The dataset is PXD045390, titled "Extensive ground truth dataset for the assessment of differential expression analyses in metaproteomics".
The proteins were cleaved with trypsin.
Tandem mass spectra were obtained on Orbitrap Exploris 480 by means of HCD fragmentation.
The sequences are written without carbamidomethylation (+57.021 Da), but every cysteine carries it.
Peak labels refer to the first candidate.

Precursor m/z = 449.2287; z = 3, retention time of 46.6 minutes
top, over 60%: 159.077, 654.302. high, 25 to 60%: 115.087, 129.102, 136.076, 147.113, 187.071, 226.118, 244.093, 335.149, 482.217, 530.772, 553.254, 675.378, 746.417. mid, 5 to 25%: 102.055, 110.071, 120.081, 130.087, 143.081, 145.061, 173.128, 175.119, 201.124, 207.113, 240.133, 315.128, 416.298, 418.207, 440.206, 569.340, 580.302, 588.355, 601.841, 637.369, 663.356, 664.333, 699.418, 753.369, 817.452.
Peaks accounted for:
147.113	y1 +K
416.298	y3 +LR
675.378	y6 +SGD
746.417	y7 +A
817.452	y8 +A
530.772	y11(2+) +GDA
580.302	y12(2+) +V
187.071	b2 +DA
129.102	y1-H2O
130.087	y1-NH3
159.077	a2
244.093	internal GDA
315.128	internal GDAA
Match: DAVGDAAASGDLRK
How sure: almost certain, 99%
Mods: none | Formula: C54H92N18O22 | Calculated monoisotopic mass: 1344.6634 Da | Precursor mass error: +0.7 ppm | Bonds covered: 7 of 13 | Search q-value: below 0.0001 | Observed mass: 1344.664 Da